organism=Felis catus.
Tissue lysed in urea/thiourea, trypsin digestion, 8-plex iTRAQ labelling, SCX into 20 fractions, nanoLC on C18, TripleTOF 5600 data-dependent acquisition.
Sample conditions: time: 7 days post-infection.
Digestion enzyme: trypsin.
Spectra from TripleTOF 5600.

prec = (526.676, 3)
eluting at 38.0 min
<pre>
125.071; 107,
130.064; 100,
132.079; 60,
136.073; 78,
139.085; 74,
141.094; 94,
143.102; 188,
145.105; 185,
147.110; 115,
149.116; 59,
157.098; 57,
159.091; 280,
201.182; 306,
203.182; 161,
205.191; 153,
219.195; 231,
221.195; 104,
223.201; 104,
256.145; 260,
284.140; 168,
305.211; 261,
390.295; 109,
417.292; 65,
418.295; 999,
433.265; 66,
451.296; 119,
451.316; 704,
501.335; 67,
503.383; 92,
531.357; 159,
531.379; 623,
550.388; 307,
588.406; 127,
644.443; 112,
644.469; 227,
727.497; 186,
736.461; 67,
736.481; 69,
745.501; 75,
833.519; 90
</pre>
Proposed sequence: [iTRAQ8plex]-LLLTPWVK[iTRAQ8plex], secure, 99%
Elemental formula: C63[13C]14H128N16[15N]2O16; Calculated mass: 1577.0166 Da; Intensity explained: 60%; Cleavages seen: 7 of 7; From protein: Eukaryotic translation initiation factor 3 subunit A (EIF3A, A0ABI7WQT7); Taxon: Felis catus; Order not fixed by the main ion series: none
Labelled peaks: y1 +K[iTRAQ8plex] at 451.316, y2 +V at 550.388, y3 +W at 736.461, y4 +P at 833.519, b1 +[iTRAQ8plex]-L at 418.295, b2 +L at 531.379, b3 +L at 644.469, b4 +T at 745.501, b4-H2O at 727.497, a1 at 390.295, a2 at 503.383, int. PW-CO at 256.145, int. PW at 284.140, imm W at 159.091, cleaved tag at 305.211